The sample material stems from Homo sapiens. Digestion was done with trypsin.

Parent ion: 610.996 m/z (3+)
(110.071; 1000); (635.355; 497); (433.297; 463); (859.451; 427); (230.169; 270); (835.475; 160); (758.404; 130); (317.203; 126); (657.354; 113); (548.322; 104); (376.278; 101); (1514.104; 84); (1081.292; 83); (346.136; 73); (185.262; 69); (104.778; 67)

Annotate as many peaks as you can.
376.278	y(1)
433.297	y(2)
548.322	y(3)
635.355	y(4)
835.475	y(6)
317.203	b(1)
657.354	b(4)
758.404	b(5)
859.451	b(6)
110.071	H immonium
230.169	whole tag

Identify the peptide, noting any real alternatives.
* [+229.1629]-SPGWTTHSISDGK[+229.1629] | 99%

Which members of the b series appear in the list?
b1, b4, b5 and b6.

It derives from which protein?
Prostaglandin reductase 1 (PTGR1, Q14914), residues 88 to 100.